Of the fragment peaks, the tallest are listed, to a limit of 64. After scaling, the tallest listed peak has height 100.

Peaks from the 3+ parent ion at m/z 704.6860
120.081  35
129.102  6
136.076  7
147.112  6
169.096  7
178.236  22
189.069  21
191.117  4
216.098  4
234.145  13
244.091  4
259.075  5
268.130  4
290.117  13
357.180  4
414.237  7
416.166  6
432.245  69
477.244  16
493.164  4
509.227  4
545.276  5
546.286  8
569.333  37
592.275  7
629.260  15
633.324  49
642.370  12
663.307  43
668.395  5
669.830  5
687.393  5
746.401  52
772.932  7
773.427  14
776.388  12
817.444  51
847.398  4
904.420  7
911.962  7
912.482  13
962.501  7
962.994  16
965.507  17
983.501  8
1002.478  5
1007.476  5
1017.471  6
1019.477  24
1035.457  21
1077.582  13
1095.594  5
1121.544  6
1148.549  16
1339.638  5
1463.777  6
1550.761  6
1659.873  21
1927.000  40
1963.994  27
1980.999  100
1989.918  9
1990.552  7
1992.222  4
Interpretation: MGTYN[Deamidated]DRPVIFALSNPTSK 0.90
Monoisotopic mass: 2111.0357 Da
Precursor error: +0.2 ppm
Intensity explained: 56%
Bond coverage: 14 of 18
Protein match: Malic enzyme (LOC113492630, A0A7E5VCH9)
Location: 456-474
Protein's organism: Trichoplusia ni
Residues the ladder does not order: D6-V9, P16-T17
Assignments:
1980.999,y18
432.245,y4
746.401,y7
817.444,y8
633.324,y6
120.081,immonium F
1963.994,y18-NH3
1035.457,b9
189.069,b2
1659.873,y15
1148.549,b10
234.145,y2
290.117,b3
1077.582,y10
546.286,y5
136.076,immonium Y
772.932,y14++
911.962,y16++
962.501,y17++
414.237,y4-H2O
129.102,y1-H2O
147.112,y1
509.227,b9-H2O++

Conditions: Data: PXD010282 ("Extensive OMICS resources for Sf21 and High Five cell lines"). The study's record names Spodoptera frugiperda and Trichoplusia ni. The sample: strain: High Five; material: cells; extract: tryptic peptides, high pH reversed-phase prefractionated; method: MaxQuant Andromeda peak list, HCD FTMS. The proteins underwent trypsin digestion. Fragments with a clear isotope pattern were recalculated as singly charged ions.